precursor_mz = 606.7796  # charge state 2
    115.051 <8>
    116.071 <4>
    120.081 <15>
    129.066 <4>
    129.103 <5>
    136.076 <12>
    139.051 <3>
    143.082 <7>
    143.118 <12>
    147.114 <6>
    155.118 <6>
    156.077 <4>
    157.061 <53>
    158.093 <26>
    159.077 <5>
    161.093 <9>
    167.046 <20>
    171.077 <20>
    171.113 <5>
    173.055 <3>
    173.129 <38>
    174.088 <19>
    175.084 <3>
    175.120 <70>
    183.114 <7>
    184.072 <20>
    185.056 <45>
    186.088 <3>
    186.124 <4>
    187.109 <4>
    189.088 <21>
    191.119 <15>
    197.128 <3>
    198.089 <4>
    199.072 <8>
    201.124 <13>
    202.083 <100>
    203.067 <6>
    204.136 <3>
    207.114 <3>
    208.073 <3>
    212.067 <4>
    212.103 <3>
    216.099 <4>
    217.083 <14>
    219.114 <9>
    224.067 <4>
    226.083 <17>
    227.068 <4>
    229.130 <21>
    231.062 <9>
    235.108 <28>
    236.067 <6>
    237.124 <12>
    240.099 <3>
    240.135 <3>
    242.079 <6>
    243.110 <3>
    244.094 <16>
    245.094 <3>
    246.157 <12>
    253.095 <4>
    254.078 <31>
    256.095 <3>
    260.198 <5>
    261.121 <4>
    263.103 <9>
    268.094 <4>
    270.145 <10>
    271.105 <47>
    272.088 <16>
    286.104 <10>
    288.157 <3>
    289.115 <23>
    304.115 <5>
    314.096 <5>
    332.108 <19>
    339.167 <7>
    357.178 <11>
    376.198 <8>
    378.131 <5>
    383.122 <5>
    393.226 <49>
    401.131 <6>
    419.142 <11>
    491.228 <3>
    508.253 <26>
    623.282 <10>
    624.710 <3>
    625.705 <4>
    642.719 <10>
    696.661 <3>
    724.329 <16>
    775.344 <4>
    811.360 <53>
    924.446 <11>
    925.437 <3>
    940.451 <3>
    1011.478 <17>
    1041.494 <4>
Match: SNSLSTDDFAR
Reliability: 99%
Modifications: none; Formula: C49H77N15O21; Theoretical neutral mass: 1211.5418 Da; Precursor mass error: +2.3 ppm; Cleavages seen: 9 of 10; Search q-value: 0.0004; Order not shown by the fragments: S1-N2
Assignments:
y1 +R: 175.120
y2 +A: 246.157
y3 +F: 393.226
y4 +D: 508.253
y5 +D: 623.282
y6 +T: 724.329
y7 +S: 811.360
y8 +L: 924.446
y9 +S: 1011.478
b2 +SN: 202.083
b3 +S: 289.115
y1-17: 158.093
y2-17: 229.130
y3-17: 376.198
y4-17: 491.228
b2-18: 184.072
b2-17: 185.056
b3-18: 271.105
b3-17: 272.088
a2: 174.088
a3: 261.121
int ST-28: 161.093
int ST-18: 171.077
int SL-28: 173.129
int SL-18: 183.114
int ST: 189.088
int FA-28: 191.119
int TD-18: 199.072
int SL: 201.124
int DD-28: 203.067
int TD: 217.083
int FA: 219.114
int DD: 231.062
int DF-28: 235.108
int DF: 263.103
int SLS-18: 270.145
int STD-18: 286.104
int SLS: 288.157
int STD: 304.115
int TDD: 332.108
int DDF: 378.131
int STDD: 419.142
Imm-F: 120.081

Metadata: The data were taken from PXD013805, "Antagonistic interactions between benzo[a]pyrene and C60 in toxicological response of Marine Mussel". The sample derives from Mytilus galloprovincialis. Sample conditions: material: digestive gland. Proteolysis was carried out with trypsin. Which instrument? LTQ Orbitrap Velos.